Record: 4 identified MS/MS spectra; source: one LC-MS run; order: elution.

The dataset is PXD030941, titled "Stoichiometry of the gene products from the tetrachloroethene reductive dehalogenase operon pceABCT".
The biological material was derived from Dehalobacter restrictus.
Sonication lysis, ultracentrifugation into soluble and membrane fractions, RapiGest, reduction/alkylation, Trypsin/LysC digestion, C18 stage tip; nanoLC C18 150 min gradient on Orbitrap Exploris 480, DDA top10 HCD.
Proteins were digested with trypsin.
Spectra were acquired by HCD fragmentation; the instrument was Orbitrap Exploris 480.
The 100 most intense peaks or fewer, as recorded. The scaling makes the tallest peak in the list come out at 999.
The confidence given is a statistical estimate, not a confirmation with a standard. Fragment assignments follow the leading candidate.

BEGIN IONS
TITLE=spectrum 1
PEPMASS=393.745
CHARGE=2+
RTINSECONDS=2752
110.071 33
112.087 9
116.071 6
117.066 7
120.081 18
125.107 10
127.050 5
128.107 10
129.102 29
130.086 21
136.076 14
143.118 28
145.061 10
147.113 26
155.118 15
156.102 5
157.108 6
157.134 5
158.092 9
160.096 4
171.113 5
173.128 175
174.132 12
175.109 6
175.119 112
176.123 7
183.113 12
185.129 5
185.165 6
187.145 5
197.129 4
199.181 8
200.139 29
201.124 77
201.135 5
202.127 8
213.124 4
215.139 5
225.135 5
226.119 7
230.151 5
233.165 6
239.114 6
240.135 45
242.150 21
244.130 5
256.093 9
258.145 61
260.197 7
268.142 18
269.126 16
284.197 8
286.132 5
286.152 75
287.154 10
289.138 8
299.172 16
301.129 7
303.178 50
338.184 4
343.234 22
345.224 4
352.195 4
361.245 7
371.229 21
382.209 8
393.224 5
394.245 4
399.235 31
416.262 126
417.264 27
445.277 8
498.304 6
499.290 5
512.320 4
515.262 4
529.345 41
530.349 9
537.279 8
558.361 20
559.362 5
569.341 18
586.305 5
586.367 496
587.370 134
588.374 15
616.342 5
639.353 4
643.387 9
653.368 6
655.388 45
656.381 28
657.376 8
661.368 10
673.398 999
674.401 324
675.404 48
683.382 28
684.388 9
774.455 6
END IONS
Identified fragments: 112.087 imm R-NH3; 117.066 internal SG-CO; 127.050 internal SG-H2O; 143.118 internal GL-CO; 145.061 internal SG; 157.108 y1-H2O; 158.092 y1-NH3; 171.113 internal GL; 173.128 a2; 174.132 a2+i; 175.119 y1; 176.123 y1+i; 183.113 b2-H2O; 201.124 b2; 202.127 b2+i; 230.151 a3; 240.135 b3-H2O; 242.150 internal IQ; 258.145 b3; 284.197 internal GLI; 286.152 y2-NH3; 287.154 y2-NH3+i; 303.178 y2; 343.234 a4; 371.229 b4; 399.235 y3-NH3; 416.262 y3; 417.264 y3+i; 512.320 y4-NH3; 529.345 y4; 530.349 y4+i; 569.341 y5-NH3; 586.367 y5; 587.370 y5+i; 588.374 y5+2i; 655.388 y6-H2O; 673.398 y6; 674.401 y6+i; 675.404 y6+2i
Call: ISGLIQR (prob. 98%)
Modifications: none; Explained intensity: 84%; Bonds covered: 6 of 6; Precursor neutral mass: 785.475 Da
Further peaks fit a co-eluting peptide: MGSEIYHTLK (3+), giving 147.113 y1; 260.197 y2; 361.245 y3; 498.304 y4; 661.368 y5; 774.455 y6

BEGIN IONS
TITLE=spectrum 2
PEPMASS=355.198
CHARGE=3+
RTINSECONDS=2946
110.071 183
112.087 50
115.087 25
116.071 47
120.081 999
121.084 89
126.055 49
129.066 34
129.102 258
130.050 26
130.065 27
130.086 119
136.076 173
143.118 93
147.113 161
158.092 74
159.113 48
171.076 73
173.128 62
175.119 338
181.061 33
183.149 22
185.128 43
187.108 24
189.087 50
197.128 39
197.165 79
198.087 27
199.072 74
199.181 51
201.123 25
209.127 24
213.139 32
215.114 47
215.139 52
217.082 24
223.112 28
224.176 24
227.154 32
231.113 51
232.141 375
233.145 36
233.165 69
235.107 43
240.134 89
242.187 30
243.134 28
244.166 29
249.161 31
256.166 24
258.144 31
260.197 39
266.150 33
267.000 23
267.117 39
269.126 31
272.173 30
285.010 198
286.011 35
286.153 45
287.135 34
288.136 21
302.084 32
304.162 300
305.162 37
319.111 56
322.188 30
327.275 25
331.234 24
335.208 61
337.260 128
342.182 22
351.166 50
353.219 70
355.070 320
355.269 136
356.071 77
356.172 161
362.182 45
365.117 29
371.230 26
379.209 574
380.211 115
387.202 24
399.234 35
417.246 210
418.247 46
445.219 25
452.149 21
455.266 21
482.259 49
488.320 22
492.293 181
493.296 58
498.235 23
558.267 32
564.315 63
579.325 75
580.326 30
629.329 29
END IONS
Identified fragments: 112.087 imm R-NH3; 120.081 imm F; 121.084 imm F+i; 158.092 y1-NH3; 175.119 y1; 209.127 y3^2; 240.134 b2-H2O; 258.144 b2; 286.153 y2-H2O; 287.135 y2-NH3; 304.162 y2; 305.162 y2+i; 353.219 b3-H2O; 371.230 b3; 399.234 y3-H2O; 417.246 y3; 418.247 y3+i; 482.259 b4-H2O; 564.315 y4; 629.329 b5-H2O
Call: EKIEFIER (prob. 95%)
Modifications: none; Explained intensity: 32%; Bonds covered: 6 of 7; Precursor neutral mass: 1062.572 Da

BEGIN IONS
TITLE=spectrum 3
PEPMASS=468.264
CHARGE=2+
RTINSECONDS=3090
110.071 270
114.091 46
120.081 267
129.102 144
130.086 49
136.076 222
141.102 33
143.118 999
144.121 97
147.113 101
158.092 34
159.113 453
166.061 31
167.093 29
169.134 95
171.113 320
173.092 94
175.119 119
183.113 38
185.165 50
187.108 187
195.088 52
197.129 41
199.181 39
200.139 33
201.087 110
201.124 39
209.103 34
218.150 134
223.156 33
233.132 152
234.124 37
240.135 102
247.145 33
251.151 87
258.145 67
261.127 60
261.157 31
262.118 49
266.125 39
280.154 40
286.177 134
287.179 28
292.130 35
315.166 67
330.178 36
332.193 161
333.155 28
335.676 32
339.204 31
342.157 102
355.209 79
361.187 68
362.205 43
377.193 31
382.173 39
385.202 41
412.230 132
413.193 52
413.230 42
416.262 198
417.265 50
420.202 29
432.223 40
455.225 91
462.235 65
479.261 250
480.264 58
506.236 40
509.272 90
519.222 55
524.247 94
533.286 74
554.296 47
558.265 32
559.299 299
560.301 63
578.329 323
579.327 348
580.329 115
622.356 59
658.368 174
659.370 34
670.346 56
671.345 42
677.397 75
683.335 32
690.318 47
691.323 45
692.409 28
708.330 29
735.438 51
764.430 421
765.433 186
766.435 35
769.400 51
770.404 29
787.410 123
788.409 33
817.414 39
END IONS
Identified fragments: 120.081 imm F; 129.102 y1-H2O; 130.086 y1-NH3; 147.113 y1; 173.092 a2; 201.087 b2; 261.157 y2; 286.177 a3; 287.179 a3+i; 362.205 y3; 509.272 y4; 622.356 y5; 735.438 y6
Call: AEIIFTNK (prob. 90%)
Modifications: none; Explained intensity: 12%; Bonds covered: 6 of 7; Precursor neutral mass: 934.513 Da
Further peaks fit a co-eluting peptide: M(ox)LSGGGVEVFGHAK (3+), giving 218.150 y2; 261.127 b2; 355.209 y3; 412.230 y4; 519.222 b6; 559.299 y5; 658.368 y6; 787.410 y7

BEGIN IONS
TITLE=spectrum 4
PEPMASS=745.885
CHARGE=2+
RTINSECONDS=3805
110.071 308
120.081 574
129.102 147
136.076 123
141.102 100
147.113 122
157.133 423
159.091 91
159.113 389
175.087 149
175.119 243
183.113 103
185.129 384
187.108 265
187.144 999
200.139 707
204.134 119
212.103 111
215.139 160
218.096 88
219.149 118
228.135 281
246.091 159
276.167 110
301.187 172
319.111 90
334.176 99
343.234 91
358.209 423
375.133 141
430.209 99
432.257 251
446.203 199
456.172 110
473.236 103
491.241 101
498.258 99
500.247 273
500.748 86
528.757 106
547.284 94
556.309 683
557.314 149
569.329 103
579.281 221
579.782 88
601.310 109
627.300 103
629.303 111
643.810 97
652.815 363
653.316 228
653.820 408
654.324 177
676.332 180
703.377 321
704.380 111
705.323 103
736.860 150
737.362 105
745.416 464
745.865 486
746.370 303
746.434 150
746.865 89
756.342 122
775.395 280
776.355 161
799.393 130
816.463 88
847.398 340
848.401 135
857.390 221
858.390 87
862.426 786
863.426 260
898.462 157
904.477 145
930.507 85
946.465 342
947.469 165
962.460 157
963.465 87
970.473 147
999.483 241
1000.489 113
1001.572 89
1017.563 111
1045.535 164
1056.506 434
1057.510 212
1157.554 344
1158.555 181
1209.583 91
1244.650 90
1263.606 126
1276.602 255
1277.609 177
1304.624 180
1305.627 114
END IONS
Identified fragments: 120.081 imm F; 129.102 y1-H2O; 147.113 y1; 218.096 a2; 246.091 b2; 343.234 y3; 375.133 b3; 569.329 y5; 904.477 y8; 1017.563 y9
Call: NMEVLFSTPEPVK (prob. 85%); alternatively none of these (prob. 15%)
Modifications: none; Explained intensity: 8%; Bonds covered: 7 of 12; Precursor neutral mass: 1489.755 Da